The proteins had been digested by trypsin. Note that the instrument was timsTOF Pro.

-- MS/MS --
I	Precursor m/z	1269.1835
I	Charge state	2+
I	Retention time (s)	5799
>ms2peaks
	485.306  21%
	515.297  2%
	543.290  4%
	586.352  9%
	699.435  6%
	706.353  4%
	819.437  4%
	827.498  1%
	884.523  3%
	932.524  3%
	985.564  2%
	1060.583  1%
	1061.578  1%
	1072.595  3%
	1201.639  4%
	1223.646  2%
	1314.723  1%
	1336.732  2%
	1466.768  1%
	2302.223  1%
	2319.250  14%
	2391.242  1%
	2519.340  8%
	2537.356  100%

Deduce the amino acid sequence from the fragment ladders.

Precursor m/z 1269.1835, charge 2+, neutral mass 2536.352 Da.

With water plus a proton (19.018) as the starting point, the y ladder from the C-terminus reads:
y ion 485.306: +466.288 = a gap, left open
y ion 586.352: +101.046 = T
y ion 699.435: +113.083 = L/I
y ion 827.498: +128.063 = Q
y ion 884.523: +57.025 = G
y ion 985.564: +101.041 = T
y ion 1072.595: +87.031 = S
y ion 1201.639: +129.044 = E
y ion 1314.723: +113.084 = L/I
y ion 2319.250: +1004.527 = a gap, left open
Step from the final y ion to the whole peptide (MH+): 218.11 = a gap (could be A + F, in either order)

b ions in order from the N-terminus, measured from a proton (1.007):
b ion 543.290: +542.283 = a gap, left open
b ion 706.353: +163.063 = Y
b ion 819.437: +113.084 = L/I
b ion 932.524: +113.087 = L/I
b ion 1060.583: +128.059 = Q
b ion 1223.646: +163.063 = Y
b ion 1336.732: +113.086 = L/I
b ion 2391.242: +1054.510 = a gap, left open
Taking water and the last b ion from MH+ leaves 128.11 = K

From b 543.290, y 2319.250 and the neutral mass: 324.17 = a gap, left open
From b 2391.242, y 485.306 and the neutral mass: 338.18 = a gap, left open

These singly charged ions give only part of the sequence: <218.11><324.17>YLLQYLESTGQLT<338.18>K. L is written for L/I.

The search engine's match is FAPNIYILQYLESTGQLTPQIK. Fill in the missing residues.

218.11 = FA (calculated 218.106)
324.17 = PNI (calculated 324.180)
338.18 = PQI (calculated 338.195)
Whole peptide: calculated 2536.358 Da, measured 2536.352.

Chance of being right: 0.99
Peak labels: y(4) (485.31); a(5) (515.30); b(5) (543.29); y(5) (586.35); y(6) (699.44); b(6) (706.35); b(7) (819.44); y(7) (827.50); y(8) (884.52); b(8) (932.52); y(9) (985.56); b(9) (1060.58); b(9) M+1 (1061.58); y(10) (1072.60); y(11) (1201.64); b(10) (1223.65); y(12) (1314.72); b(11) (1336.73); y(20)-NH3 (2302.22); y(20) (2319.25); b(21) (2391.24); p (2537.36)